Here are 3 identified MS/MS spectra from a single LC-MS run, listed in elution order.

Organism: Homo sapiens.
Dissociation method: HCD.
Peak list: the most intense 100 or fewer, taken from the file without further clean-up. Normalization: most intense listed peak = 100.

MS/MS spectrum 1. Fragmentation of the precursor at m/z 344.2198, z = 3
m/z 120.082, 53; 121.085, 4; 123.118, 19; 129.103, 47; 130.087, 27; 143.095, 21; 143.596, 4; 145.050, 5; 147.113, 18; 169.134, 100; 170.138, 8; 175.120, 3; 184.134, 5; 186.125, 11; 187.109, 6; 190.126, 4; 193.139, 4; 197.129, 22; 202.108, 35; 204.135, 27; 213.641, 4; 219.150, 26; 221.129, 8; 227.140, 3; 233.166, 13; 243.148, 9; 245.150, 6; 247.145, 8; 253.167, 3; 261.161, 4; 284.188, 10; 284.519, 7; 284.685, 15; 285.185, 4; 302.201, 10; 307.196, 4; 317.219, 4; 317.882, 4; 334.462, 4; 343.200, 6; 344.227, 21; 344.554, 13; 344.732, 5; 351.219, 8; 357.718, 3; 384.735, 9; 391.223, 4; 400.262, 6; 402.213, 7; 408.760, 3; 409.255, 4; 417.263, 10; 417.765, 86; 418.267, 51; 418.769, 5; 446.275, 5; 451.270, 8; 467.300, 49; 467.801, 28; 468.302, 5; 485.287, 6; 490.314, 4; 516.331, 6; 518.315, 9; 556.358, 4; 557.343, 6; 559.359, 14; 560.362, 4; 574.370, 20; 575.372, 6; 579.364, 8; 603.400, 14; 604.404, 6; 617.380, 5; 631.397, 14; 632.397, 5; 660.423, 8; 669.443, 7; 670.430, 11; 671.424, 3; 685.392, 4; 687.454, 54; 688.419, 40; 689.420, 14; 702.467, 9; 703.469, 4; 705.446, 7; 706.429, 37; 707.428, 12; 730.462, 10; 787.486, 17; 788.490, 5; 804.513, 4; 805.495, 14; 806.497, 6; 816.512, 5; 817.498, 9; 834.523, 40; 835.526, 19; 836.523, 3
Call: PVFLRTLGK
How sure: 99%
Close rivals: none
Share of listed intensity explained: 60%; Backbone bonds with an ion: 8 of 8; Protein: cGMP-dependent protein kinase 1 (PRKG1, Q13976); Order not fixed by the main ion series: none
Fragment annotation:
  169.134 a2
  417.765 y7++
  687.454 y6
  120.082 immonium F
  418.267 y7++ 13C
  467.300 y8++
  129.103 y1-H2O
  834.523 y7
  467.801 y8++ 13C
  130.087 y1-NH3
  204.135 y2
  219.150 internal-VF-CO
  197.129 b2
  574.370 y5
  835.526 y7 13C
  147.113 y1
  233.166 internal-FL-CO
  670.430 y6-NH3
  186.125 y2-H2O
  417.263 internal-FLR
  518.315 internal-FLRT
  817.498 y7-NH3
  247.145 internal-VF
  170.138 a2 13C
  669.443 y6-H2O
  557.343 y5-NH3
  575.372 y5 13C
  516.331 internal-VFLR
  187.109 y2-NH3
  468.302 y8++ 13C2
  816.512 y7-H2O
  418.769 y7++ 13C2
  556.358 y5-H2O
  317.219 y3
  261.161 internal-FL
  121.085 immonium F 13C
  307.196 b5++
  409.255 y7-NH3++
  357.718 b6++
  408.760 y7-H2O++
  836.523 y7 13C2

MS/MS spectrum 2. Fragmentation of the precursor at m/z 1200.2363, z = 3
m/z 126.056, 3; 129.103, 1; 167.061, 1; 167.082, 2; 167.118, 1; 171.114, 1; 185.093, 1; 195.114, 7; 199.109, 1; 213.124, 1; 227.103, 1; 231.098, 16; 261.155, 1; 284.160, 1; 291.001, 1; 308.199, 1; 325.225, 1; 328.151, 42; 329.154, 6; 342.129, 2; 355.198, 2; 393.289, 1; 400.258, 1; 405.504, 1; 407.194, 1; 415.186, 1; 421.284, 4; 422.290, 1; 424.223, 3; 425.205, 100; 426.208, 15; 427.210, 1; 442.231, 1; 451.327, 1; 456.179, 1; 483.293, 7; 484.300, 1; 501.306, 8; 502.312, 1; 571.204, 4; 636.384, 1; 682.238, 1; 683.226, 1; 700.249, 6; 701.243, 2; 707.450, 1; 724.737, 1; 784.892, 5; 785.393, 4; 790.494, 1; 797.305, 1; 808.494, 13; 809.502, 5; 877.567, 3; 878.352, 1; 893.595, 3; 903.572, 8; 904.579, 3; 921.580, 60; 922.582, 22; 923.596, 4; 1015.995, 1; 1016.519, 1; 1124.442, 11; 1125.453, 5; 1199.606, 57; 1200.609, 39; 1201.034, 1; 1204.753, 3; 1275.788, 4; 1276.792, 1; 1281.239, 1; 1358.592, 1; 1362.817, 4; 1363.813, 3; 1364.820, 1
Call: KGTLTPPIIPSVASPTDTSNFDSFPEDNDEPPPD picked at isotope +1
How sure: 90%
Close rivals: none
Share of listed intensity explained: 71%; Backbone bonds with an ion: 9 of 33; Protein: cGMP-dependent protein kinase 1 (PRKG1, Q13976); Order not fixed by the main ion series: K1-L4, P6-I8, P10-S14, P15-F24, P25-E30, P33-D34
Fragment annotation:
  425.205 y4
  921.580 b9
  328.151 y3
  922.582 b9 13C
  231.098 y2
  426.208 y4 13C
  808.494 b8
  1124.442 y10
  501.306 b5
  903.572 b9-H2O
  195.114 internal-PP
  483.293 b5-H2O
  700.249 internal-PEDNDE
  329.154 y3 13C
  809.502 b8 13C
  1125.453 y10 13C
  571.204 internal-PEDND
  421.284 internal-PPII
  1362.817 b14
  1363.813 b14 13C
  904.579 b9-H2O 13C
  355.198 internal-PSVA
  167.082 internal-PS-H2O
  342.129 internal-PED
  790.494 b8-H2O
  400.258 b4
  167.118 internal-PP-CO
  407.194 y4-H2O
  1364.820 b14 13C2
  427.210 y4 13C2
  502.312 b5 13C
  484.300 b5-H2O 13C
  422.290 internal-PPII 13C
  308.199 internal-PPI
  442.231 internal-PSVAS
  415.186 internal-PTDT
  284.160 internal-PSV
  199.109 internal-TP
  227.103 internal-PE
  185.093 internal-PS
  171.114 internal-VA

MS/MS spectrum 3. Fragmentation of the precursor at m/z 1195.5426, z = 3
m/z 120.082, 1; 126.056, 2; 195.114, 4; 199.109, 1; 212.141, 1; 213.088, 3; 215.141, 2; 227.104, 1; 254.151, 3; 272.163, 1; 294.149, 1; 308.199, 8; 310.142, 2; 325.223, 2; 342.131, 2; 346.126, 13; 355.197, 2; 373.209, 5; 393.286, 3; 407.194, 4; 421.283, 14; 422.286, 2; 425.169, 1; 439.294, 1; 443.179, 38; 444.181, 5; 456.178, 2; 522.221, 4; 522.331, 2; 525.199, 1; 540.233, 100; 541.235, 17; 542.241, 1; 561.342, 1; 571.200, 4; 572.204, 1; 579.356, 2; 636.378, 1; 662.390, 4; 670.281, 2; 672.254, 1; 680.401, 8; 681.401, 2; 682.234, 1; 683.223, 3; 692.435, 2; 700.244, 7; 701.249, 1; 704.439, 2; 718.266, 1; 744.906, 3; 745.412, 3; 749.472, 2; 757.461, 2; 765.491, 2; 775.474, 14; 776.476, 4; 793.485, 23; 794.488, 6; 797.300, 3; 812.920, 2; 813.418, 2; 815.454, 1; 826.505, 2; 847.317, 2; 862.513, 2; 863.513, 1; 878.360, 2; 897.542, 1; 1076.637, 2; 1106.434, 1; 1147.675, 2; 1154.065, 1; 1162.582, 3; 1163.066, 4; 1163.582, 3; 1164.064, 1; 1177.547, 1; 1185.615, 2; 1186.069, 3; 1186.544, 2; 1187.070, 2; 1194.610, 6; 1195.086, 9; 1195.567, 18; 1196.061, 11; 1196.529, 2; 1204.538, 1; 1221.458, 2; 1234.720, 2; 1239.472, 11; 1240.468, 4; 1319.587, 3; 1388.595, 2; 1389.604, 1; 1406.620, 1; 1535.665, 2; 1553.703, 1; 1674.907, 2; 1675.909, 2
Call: GTLTPPIIPSVASPTDTSNFDSFPEDNDEPPPDD
How sure: 90%
Close rivals: none
Share of listed intensity explained: 70%; Backbone bonds with an ion: 11 of 33; Protein: cGMP-dependent protein kinase 1 (PRKG1, Q13976); Order not fixed by the main ion series: G1-L3, P5-I7, P9-V11, P14-F23, P24-E29, P32-D34
Fragment annotation:
  540.233 y5
  443.179 y4
  793.485 b8
  541.235 y5 13C
  421.283 internal-PPII
  775.474 b8-H2O
  346.126 y3
  1239.472 y11
  680.401 b7
  308.199 internal-PPI
  700.244 internal-PEDNDE
  794.488 b8 13C
  444.181 y4 13C
  373.209 b4
  571.200 internal-PEDND
  1240.468 y11 13C
  195.114 internal-PP
  776.476 b8-H2O 13C
  407.194 internal-PPPD
  522.221 y5-H2O
  662.390 b7-H2O
  254.151 b3-H2O
  213.088 internal-PD
  355.197 b4-H2O
  765.491 a8
  342.131 internal-PED
  681.401 b7 13C
  422.286 internal-PPII 13C
  1234.720 b13
  310.142 internal-PPD
  215.141 internal-TL
  1076.637 b11
  1147.675 b12
  1221.458 y11-H2O
  542.241 y5 13C2
  227.104 internal-PE
  701.249 internal-PEDNDE 13C
  425.169 y4-H2O
  120.082 immonium F
  272.163 b3
  199.109 internal-TP
  572.204 internal-PEDND 13C